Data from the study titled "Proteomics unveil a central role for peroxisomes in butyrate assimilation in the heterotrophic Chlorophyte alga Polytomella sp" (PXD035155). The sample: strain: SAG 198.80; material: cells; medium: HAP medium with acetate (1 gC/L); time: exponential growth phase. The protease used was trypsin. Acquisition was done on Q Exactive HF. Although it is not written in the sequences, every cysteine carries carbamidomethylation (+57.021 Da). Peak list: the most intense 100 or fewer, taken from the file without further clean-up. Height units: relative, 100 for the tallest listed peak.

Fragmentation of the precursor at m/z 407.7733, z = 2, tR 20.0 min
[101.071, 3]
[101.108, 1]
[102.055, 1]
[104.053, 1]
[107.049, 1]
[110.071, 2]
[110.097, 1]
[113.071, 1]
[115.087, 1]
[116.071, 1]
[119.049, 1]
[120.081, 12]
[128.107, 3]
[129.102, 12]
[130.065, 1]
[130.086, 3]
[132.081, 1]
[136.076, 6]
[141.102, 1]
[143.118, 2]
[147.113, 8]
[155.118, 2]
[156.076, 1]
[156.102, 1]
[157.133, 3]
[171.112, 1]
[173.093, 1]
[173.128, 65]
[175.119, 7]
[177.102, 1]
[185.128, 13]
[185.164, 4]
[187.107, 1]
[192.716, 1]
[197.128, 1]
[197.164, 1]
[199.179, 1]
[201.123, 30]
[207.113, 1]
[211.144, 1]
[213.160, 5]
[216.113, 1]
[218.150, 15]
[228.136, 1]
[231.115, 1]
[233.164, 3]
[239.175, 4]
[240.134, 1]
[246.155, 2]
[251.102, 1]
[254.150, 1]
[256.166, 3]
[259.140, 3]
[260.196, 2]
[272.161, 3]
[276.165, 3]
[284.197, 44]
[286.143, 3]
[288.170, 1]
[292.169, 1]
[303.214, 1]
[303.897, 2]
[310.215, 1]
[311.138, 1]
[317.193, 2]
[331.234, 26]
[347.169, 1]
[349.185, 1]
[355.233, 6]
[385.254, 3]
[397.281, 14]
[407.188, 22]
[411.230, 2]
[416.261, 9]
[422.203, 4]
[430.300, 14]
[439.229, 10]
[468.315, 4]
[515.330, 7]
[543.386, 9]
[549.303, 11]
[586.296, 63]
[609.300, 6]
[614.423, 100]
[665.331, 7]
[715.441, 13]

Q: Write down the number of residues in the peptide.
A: 8 residues.

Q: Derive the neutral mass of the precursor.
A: Using (m/z − 1.00728) × 2, the mass is 813.532 Da.

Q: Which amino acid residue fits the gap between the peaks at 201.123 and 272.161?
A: Here the gap is 71.038, a match for alanine (A) with its residue mass of 71.037.

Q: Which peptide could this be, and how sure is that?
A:
* TVALVIAK - 0.99

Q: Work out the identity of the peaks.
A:
ion	m/z
imm. K	101.108
y1-H2O	129.102
y1-NH3	130.086
internal-VA-CO	143.118
y1	147.113
internal-AL-CO	157.133
internal-VA	171.112
a2	173.128
internal-AL	185.128
internal-LV-CO	185.164
b2	201.123
internal-LV	213.160
y2	218.150
b3-H2O	254.150
b3	272.161
internal-VAL	284.197
y3	331.234
internal-ALVI	397.281
y4	430.300
y5	543.386
y6	614.423